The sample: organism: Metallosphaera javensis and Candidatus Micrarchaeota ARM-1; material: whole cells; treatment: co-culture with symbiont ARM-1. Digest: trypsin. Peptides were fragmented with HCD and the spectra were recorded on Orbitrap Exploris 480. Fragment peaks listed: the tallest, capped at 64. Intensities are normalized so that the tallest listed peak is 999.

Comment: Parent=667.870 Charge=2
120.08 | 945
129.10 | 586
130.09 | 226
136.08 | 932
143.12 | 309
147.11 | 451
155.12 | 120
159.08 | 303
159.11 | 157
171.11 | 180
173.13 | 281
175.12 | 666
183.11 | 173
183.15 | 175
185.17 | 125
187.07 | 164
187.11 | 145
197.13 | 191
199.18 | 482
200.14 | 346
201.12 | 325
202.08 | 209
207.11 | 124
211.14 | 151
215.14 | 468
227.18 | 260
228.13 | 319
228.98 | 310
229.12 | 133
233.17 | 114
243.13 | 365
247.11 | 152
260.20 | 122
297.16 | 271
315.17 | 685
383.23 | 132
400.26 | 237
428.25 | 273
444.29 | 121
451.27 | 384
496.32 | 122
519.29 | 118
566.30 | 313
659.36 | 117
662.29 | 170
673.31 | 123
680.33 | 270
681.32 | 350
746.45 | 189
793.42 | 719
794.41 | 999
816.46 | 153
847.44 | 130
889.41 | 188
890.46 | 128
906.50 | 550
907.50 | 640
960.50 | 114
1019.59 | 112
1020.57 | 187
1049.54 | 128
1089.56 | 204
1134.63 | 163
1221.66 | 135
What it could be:
#1 LSNLIIN(+0.98)DYLR	confident
Modifications: deamidation on N7
Chemical formula: C60H99N15O19
Matched intensity: 39%
Bonds covered: 9 of 10
Observed mass: 1333.725 Da
Matched peaks:
794.41: y6
136.08: Y immonium
315.17: b3
175.12: y1
907.50: y7
451.27: y3
681.32: y5
201.12: b2
566.30: y4
173.13: a2
428.25: b4
297.16: b3-H2O
400.26: a4
1020.57: y8
183.11: b2-H2O
1134.63: y9
1221.66: y10
890.46: y7-NH3
659.36: precursor-NH3++